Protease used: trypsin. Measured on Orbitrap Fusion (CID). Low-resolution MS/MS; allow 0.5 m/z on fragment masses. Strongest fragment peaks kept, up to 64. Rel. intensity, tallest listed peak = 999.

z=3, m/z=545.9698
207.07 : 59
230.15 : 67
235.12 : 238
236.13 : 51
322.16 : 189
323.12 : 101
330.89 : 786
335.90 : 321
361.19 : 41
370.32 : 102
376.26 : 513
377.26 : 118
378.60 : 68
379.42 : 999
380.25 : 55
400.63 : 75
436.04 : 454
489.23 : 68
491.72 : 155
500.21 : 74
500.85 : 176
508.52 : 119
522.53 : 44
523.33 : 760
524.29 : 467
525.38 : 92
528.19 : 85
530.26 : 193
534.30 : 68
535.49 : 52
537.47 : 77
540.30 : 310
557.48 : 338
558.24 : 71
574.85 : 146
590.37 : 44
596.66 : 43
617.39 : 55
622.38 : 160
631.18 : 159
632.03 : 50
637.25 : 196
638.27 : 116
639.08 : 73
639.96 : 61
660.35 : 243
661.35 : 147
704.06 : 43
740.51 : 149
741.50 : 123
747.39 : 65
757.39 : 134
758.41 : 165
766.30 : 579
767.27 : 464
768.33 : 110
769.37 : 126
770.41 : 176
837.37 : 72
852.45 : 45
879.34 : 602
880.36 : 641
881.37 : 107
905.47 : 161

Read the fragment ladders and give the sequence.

The 3+ precursor at m/z 545.9698 corresponds to a neutral mass of 1634.888 Da.

y ladder, starting at 19.018 for water plus a proton, read from the C-terminus:
y1 376.26: +357.24 = K(+229.16)
y2 523.33: +147.07 = F
y3 660.35: +137.02 = H
y4 757.39: +97.04 = P
How far from the last y ion to MH+? 878.50 = residues not identified by this step

b series, read from the N-terminus, starting from a proton (1.007):
b1 361.19: +360.18 = M with the terminal +229.16
b3 637.25: +276.06 = a gap that may be E + F, or E + M(+15.99), or L/I + Y (this step gives no order)
b4 766.30: +129.05 = E
b5 879.34: +113.04 = L/I

These steps get as far as [+229.1629]-M[276.06]ELPHFK[+229.1629], leaving the gaps open. Mass does not tell L from I, so L stands for either.

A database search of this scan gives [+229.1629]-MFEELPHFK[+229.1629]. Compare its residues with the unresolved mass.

The gap of 276.06 is FE, calculated 276.111.
Calculated mass 1634.890 Da; observed 1634.888 Da.

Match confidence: very high
Labelled peaks:
* 376.26 = y1
* 523.33 = y2
* 660.35 = y3
* 330.89 = y3(2+)
* 757.39 = y4
* 379.42 = y4(2+)
* 436.04 = y5(2+)
* 500.21 = y6(2+)
* 361.19 = b1
* 637.25 = b3
* 766.30 = b4
* 879.34 = b5
* 557.48 = b7(2+)
* 631.18 = b8(2+)
* 540.30 = prec-H2O(3+)
* 377.26 = y1 iso1